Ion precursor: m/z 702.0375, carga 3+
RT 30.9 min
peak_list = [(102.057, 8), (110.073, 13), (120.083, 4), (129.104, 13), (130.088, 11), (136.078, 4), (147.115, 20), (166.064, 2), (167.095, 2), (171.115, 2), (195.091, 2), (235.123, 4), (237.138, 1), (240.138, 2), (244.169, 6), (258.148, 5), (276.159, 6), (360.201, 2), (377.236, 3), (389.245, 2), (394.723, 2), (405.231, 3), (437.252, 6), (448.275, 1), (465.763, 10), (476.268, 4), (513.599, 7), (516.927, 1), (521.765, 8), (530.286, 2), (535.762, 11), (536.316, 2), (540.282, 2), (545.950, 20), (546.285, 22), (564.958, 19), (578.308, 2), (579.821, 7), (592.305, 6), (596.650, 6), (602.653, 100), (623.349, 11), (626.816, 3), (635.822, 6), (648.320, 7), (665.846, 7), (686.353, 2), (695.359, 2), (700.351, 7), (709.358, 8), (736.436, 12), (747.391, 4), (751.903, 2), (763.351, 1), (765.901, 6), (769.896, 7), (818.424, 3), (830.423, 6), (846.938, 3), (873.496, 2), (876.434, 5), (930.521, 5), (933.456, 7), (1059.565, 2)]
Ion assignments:
mz,ion
102.057,imm E
110.073,imm H
120.083,imm F
129.104,y1-H2O
130.088,y1-NH3
147.115,y1
258.148,y2-H2O
276.159,y2
389.245,y3
405.231,internal LGPH
437.252,y7++
465.763,y8++
530.286,y9++
536.316,y4
564.958,y16+++
579.821,y10++
602.653,y17+++
623.349,y5
665.846,y12++
736.436,y6
769.896,y14++
818.424,y15++
846.938,y16++
873.496,y7
930.521,y8
1059.565,y9
Likeliest peptide: [Acetyl]-QKLGPHAGDVEGHLSFLEK 0.99
Source protein: Apolipoprotein A-IV (APOA4, P06727)
Organism: Homo sapiens
Precursor neutral mass: 2103.091 Da

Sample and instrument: Species sampled: Homo sapiens. The protein sample was treated with trypsin for digestion. Peptides were fragmented with HCD.